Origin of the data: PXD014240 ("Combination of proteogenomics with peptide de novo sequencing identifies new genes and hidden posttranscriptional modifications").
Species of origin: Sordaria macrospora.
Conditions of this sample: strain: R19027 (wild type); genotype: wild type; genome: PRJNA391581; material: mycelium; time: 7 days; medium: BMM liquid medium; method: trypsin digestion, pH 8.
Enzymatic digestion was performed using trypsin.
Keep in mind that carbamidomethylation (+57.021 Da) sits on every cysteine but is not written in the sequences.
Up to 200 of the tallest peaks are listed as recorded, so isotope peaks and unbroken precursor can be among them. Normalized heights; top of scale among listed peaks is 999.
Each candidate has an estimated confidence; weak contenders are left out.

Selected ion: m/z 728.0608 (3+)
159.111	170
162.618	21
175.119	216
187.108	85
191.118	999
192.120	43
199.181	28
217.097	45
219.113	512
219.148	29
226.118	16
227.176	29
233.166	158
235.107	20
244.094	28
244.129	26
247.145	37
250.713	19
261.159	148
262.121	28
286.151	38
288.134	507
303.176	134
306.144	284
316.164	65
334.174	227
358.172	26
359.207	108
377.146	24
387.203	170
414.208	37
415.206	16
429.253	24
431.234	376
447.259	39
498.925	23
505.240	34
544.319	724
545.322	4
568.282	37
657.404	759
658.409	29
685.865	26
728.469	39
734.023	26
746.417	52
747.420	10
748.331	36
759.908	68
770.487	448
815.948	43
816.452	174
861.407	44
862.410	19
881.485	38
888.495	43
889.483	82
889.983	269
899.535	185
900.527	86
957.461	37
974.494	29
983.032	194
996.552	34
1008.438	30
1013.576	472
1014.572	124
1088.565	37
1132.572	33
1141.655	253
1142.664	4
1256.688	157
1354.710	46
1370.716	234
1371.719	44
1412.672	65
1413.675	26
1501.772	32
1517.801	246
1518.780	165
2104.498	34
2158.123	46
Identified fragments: 175.119 is y1, 303.176 is y2, 431.234 is y3, 544.319 is y4, 657.404 is y5, 770.487 is y6, 899.535 is y7, 1013.576 is y8, 1141.655 is y9, 1256.688 is y10, 685.865 is y11(2+), 1517.801 is y12, 815.948 is y13(2+), 889.483 is y14(2+), 219.113 is b2, 306.144 is b3, 1412.672 is b12, 286.151 is y2-17, 414.208 is y3-17, 996.552 is y8-17, 288.134 is b3-18, 387.203 is b4-18, 191.118 is a2, 159.111 is internal SV-28, 187.108 is internal SV, 199.181 is internal LL-28, 217.097 is internal FS-18, 219.148 is internal VF-28, 227.176 is internal LL, 233.166 is internal FL-28, 235.107 is internal FS, 244.094 is internal NE, 244.129 is internal DK, 247.145 is internal VF, 261.159 is internal FL, 316.164 is internal FSV-18, 334.174 is internal FSV, 358.172 is internal NDK, 377.146 is internal FND, 447.259 is internal SVFL, 505.240 is internal FNDK, 192.120 is a2 13C, 545.322 is y4 13C, 658.409 is y5 13C, 1014.572 is y8 13C, 1142.664 is y9 13C, 1413.675 is b12 13C
Peptide: AFSVFLFNDKNELLLQQR (prob. 99%)
PTMs: none
Error: +1.1 ppm
Intensity explained: 79%
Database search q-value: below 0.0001
Protein match: isopentenyl-diphosphate Delta-isomerase (SMACR_04800, A0A8S9A3L4)
Protein positions: 79-96
Taxon: Sordaria macrospora
Precursor neutral mass: 2181.161 Da